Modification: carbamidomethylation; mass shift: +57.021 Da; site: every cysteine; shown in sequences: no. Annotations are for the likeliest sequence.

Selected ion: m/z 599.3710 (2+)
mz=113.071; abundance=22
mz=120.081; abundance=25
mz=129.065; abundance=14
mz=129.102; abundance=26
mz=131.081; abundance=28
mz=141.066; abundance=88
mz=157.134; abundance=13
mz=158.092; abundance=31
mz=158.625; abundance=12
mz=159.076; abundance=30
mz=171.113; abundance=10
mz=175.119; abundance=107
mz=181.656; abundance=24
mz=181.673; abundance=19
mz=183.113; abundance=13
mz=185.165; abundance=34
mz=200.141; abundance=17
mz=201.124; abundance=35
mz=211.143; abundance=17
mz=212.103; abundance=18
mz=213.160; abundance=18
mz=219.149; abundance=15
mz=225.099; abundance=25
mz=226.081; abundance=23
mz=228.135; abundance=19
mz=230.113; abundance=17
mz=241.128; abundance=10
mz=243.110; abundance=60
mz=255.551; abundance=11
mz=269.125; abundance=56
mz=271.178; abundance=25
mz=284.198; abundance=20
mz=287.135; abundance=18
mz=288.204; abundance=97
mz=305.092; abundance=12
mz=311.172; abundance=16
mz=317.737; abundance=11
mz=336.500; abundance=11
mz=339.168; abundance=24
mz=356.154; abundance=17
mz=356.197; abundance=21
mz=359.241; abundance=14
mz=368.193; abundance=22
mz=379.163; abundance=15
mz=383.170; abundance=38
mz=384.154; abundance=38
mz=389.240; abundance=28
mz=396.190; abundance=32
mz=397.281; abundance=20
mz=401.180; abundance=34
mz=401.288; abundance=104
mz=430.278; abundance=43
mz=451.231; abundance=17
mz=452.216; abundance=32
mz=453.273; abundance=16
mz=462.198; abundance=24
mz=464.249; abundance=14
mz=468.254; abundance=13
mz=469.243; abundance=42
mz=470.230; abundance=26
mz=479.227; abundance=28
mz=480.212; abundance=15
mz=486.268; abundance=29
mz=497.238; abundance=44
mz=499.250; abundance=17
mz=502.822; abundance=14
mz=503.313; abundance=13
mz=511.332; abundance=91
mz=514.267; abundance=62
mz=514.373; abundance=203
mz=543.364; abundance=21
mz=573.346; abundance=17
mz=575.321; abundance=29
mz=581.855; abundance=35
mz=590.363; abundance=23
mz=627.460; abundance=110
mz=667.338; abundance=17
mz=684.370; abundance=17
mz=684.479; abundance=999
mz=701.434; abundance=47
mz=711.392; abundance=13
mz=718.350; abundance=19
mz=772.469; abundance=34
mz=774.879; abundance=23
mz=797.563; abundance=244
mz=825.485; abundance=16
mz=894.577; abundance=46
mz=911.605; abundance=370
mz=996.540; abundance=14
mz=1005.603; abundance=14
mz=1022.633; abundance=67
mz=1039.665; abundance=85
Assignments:
y1 +R	175.12
y2 +L	288.20
y3 +I	401.29
y4 +L	514.37
y5 +L	627.46
y6 +G	684.48
y7 +L	797.56
y8 +N	911.61
y9 +Q	1039.67
b2 +GT	159.08
b3 +Q	287.14
b4 +N	401.18
b5 +L	514.27
b7 +GL	684.37
y1-NH3	158.09
y2-NH3	271.18
y8-NH3	894.58
y9-NH3	1022.63
b2-H2O	141.07
b3-H2O	269.13
b4-H2O	383.17
b4-NH3	384.15
b5-NH3	497.24
b7-NH3	667.34
b10-H2O	1005.60
a2	131.08
a5	486.27
parent-H2O²⁺	590.36
internal LG	171.11
internal NL-CO	200.14
internal TQ-H2O	212.10
internal NL	228.14
internal TQ	230.11
internal QN	243.11
internal LGL	284.20
internal QNL	356.20
internal LGLL	397.28
Candidates:
- GTQNLGLLILR: 0.99
Elemental formula: C53H96N16O15
Calculated mass: 1196.7241 Da
Mass error: +2.8 ppm
Matched intensity: 72%
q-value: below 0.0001
Measured neutral mass: 1196.727 Da
Order not fixed by the main ion series: G1-T2
Likely co-fragmented peptide: EVLVKPDELAGTLAAIR (3+, m/z 599.02): y3 359.24, y4 430.28, y5 543.36, y7 701.43, y8 772.47

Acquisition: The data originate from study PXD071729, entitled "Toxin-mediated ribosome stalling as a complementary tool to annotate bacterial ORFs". Derived from Mycobacterium tuberculosis H37Rv. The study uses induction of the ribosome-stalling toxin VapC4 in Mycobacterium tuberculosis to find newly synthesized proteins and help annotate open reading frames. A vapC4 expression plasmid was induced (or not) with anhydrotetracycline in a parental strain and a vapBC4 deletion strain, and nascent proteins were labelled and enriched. Protein digestion was performed with trypsin. Instrument of acquisition: Orbitrap Eclipse.